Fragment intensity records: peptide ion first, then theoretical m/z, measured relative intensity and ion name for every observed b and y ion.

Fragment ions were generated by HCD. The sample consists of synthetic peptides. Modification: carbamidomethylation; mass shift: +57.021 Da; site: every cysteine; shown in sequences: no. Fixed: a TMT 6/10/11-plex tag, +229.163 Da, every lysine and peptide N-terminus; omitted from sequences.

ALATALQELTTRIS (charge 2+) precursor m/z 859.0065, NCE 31
219.1339 30 y2+
301.2073 619 b1+
375.2350 60 y3+
414.2914 529 b2+
476.2827 100 y4+
485.3285 509 b3+
577.3304 110 y5+
586.3762 220 b4+
657.4133 330 b5+
690.4145 300 y6+
749.9432 999 b12++
770.4974 270 b6+
806.4852 789 b13++
819.4570 110 y7+
898.5559 170 b7+
947.5156 160 y8+
1027.5985 240 b8+
1060.5997 170 y9+
1131.6368 160 y10+
1140.6826 120 b9+
1232.6844 220 y11+
1241.7302 50 b10+
1303.7216 200 y12+
1416.8057 180 y13+

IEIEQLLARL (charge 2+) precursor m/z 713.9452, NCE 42
132.1019 11 y1+
288.2030 67 y2+
343.2543 355 b1+
359.2401 111 y3+
472.2969 511 b2+
585.3809 355 b3+
648.3979 44 b9++
713.4669 255 y6+
714.4235 999 b4+
842.4821 932 b5+
955.5662 477 b6+
1068.6503 89 b7+
1084.6361 266 y9+
1139.6874 67 b8+

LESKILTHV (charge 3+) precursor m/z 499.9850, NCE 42
118.0863 20 y1+
255.1452 400 y2+
343.2543 170 b1+
356.1928 50 y3+
458.7970 999 b4++
472.2969 110 b2+
515.3391 809 b5++
559.3289 40 b3+
571.8811 500 b6++
622.4049 160 b7++

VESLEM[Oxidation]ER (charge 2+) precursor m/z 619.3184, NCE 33
175.1190 759 y1+
304.1616 140 y2+
329.2386 340 b1+
451.1969 120 y3+
458.2812 300 b2+
545.3132 240 b3+
580.2396 30 y4+
658.3973 410 b4+
693.3236 20 y5+
780.3557 110 y6+
787.4399 999 b5+
909.3982 170 y7+
934.4753 130 b6+
1063.5179 140 b7+

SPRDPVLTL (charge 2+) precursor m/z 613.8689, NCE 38
132.1019 100 y1+
233.1496 430 y2+
317.2022 200 b1+
343.1952 999 b4++
346.2336 30 y3+
391.7216 60 b5++
441.2558 360 b6++
497.7978 450 b7++
542.3548 100 y5+
548.3217 260 b8++
570.3561 40 b3+
685.3831 210 b4+
881.5042 120 b6+
910.5356 120 y8+
994.5883 90 b7+

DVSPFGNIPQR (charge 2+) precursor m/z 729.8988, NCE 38
175.1190 426 y1+
303.1775 19 y2+
345.1971 999 b1+
400.2303 426 y3+
444.2656 389 b2+
464.7536 19 y8++
531.2976 537 b3+
627.3573 37 y5+
628.3503 19 b4+
684.3787 92 y6+
775.4188 111 b5+
831.4471 55 y7+
832.4402 185 b6+
928.4999 407 y8+
946.4832 592 b7+
1015.5320 314 y9+
1059.5673 166 b8+
1114.6003 389 y10+
1284.6786 55 b10+

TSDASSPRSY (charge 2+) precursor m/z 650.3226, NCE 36
182.0812 100 y1+
269.1132 130 y2+
331.2179 190 b1+
418.2499 80 b2+
425.2143 20 y3+
516.2696 400 b8++
522.2671 200 y4+
533.2769 999 b3+
559.7856 160 b9++
604.3140 350 b4+
609.2991 60 y5+
691.3460 380 b5+
696.3311 90 y6+
767.3682 919 y7+
778.3781 629 b6+
875.4308 20 b7+
882.3952 80 y8+
969.4272 210 y9+